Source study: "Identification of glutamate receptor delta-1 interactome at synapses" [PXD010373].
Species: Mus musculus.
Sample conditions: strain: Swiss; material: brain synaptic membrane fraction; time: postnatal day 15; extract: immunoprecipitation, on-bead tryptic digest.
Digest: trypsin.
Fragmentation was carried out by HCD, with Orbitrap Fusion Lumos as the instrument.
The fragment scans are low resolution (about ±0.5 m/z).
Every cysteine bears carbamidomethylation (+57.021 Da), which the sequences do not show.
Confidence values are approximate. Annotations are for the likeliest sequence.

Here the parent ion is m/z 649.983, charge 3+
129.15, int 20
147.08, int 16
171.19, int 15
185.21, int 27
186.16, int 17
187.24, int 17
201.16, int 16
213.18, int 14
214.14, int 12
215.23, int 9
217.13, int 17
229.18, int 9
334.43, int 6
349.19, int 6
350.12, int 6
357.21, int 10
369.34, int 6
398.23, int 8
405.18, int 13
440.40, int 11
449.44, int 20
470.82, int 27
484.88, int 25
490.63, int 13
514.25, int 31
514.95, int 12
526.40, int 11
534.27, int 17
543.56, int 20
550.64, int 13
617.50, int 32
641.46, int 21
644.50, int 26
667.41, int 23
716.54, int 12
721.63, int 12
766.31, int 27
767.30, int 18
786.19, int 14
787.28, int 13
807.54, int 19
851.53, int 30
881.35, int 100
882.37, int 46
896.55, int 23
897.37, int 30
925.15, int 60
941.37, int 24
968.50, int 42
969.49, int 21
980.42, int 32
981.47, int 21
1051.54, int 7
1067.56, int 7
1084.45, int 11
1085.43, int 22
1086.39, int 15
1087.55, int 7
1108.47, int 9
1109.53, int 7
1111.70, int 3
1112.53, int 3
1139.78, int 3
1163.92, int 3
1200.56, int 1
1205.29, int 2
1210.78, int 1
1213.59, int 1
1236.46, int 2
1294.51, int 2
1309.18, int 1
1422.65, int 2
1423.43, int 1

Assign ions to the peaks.
y1 = 147.08 | y6 = 766.31 | y7 = 881.35 | y8 = 980.42 | y8^2 = 490.63 | y9 = 1051.54 | y10 = 1108.47 | y12 = 1236.46 | y14 = 1422.65 | y18^2 = 896.55 | y19^2 = 925.15 | b5 = 398.23 | b11 = 897.37 | b11^2 = 449.44 | b12 = 968.50 | b12^2 = 484.88 | b13 = 1067.56 | b13^2 = 534.27 | b11-H2O^2 = 440.40 | b15-NH3 = 1294.51 | a2 or y1-H2O = 129.15 | y9^2 or b6 = 526.40 | y7 13C = 882.37 | b12 13C = 969.49 | y8 13C = 981.47 | y10 13C = 1109.53

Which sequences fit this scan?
{"VGGPSKEGGAGAVDEDDFIK": 0.99}

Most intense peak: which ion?
You are looking at y7 at m/z 881.35, which corresponds to the last 7 residues (DEDDFIK), charge 1+.

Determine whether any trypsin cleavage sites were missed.
1 missed: after K6.